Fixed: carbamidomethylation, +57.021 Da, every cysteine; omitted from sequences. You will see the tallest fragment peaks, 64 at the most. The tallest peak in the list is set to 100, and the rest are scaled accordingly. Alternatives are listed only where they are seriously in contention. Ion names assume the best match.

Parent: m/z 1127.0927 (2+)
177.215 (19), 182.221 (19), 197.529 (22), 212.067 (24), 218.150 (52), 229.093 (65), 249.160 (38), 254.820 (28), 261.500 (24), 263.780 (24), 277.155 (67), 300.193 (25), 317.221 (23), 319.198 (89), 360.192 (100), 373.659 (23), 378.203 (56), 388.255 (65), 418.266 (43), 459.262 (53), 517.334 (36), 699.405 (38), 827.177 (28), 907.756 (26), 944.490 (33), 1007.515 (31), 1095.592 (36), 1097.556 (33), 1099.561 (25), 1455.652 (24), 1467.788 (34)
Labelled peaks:
y(2) +AK: 218.150
y(3) +T: 319.198
y(4) +V: 418.266
y(5) +V: 517.334
y(9): 1007.515
b(2) +LY: 277.155
b(3) +T: 378.203
b(3)-H2O: 360.192
b(4)-H2O: 459.262
a(2): 249.160
internal NN: 229.093
internal VVT: 300.193
Best hit: LYTVINNSNKVEVM(ox)DVVTAK
ID confidence: highly likely
Next best: none found
Modified residues: oxidation on M14
Precursor mass error: -0.6 ppm
Share of listed intensity explained: 54%
Bond coverage: 7 of 19
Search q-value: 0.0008
Protein match: Hypothetical lipoprotein (Fjoh_1874, A5FIR7)
Residues: 101-120
Taxon: Flavobacterium johnsoniae

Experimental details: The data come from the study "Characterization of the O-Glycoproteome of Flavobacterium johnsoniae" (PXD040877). The sample under study is from Flavobacterium johnsoniae UW101. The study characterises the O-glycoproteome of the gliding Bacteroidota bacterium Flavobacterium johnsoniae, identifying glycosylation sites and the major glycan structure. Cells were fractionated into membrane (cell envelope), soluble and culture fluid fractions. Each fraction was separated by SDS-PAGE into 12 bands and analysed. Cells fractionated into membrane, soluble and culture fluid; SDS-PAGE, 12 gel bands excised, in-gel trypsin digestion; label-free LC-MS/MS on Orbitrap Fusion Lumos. Recorded for this sample: strain: UW101; extract: SDS-PAGE gel bands, trypsin digest. Proteins were digested with trypsin. Instrument used: Orbitrap Fusion Lumos.